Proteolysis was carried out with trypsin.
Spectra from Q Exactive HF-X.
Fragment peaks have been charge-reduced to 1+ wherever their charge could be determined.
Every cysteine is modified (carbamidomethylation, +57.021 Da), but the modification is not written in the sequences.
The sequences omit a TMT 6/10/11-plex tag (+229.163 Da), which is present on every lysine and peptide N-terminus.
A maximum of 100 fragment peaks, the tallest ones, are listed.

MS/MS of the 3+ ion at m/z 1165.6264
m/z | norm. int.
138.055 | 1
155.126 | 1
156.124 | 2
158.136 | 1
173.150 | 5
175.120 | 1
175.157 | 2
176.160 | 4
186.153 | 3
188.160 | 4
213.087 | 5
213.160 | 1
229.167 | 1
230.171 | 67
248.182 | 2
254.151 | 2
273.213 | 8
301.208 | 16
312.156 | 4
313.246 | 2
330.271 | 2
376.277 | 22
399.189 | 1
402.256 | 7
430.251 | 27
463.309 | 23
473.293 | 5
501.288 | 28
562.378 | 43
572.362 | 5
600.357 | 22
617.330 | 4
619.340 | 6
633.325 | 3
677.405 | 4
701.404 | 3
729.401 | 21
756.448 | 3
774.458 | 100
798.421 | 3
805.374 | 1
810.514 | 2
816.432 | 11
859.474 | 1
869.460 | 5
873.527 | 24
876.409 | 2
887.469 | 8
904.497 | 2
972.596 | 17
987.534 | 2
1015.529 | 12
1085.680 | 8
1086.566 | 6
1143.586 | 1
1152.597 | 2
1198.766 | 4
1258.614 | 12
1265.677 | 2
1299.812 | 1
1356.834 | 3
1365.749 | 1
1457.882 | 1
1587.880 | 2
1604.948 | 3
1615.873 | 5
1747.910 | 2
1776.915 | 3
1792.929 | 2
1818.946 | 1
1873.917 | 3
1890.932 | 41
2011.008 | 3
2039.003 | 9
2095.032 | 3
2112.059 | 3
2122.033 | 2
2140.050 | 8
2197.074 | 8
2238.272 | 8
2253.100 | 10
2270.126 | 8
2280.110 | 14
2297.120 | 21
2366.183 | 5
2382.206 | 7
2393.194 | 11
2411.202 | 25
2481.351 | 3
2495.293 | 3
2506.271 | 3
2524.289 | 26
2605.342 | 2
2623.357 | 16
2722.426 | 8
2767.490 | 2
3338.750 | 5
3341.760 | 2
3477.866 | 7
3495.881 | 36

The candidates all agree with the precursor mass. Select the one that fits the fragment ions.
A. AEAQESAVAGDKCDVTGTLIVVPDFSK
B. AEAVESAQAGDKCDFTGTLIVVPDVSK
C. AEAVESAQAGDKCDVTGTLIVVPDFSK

B
Matched b and y ion counts: 12 for A, 27 for B and 16 for C.

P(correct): 99%
Explained peaks: 213.087 [PD internal] | 213.160 [IV internal] | 230.171 [whole tag] | 273.213 [a1] | 301.208 [b1] | 312.156 [VPD internal] | 376.277 [y1] | 399.189 [PDVS internal] | 402.256 [a2] | 430.251 [b2] | 463.309 [y2] | 473.293 [a3] | 501.288 [b3] | 562.378 [y3] | 572.362 [a4] | 600.357 [b4] | 633.325 [DKC internal] | 677.405 [y4] | 701.404 [a5] | 729.401 [b5] | 756.448 [y5-18] | 774.458 [y5] | 798.421 [b6-18] | 816.432 [b6] | 859.474 [a7] | 869.460 [b7-18] | 873.527 [y6] | 887.469 [b7] | 972.596 [y7] | 987.534 [a8] | 1015.529 [b8] | 1085.680 [y8] | 1086.566 [b9] | 1143.586 [b10] | 1198.766 [y9] | 1258.614 [b11] | 1299.812 [y10] | 1356.834 [y11] | 1457.882 [y12] | 1587.880 [a12] | 1604.948 [y13] | 1615.873 [b12] | 1873.917 [b14-17] | 1890.932 [b14] | 2122.033 [b16-17] | 2280.110 [b18-17] | 2297.120 [b18] | 2393.194 [b19-17] | 2506.271 [b20-17] | 2605.342 [b21-17]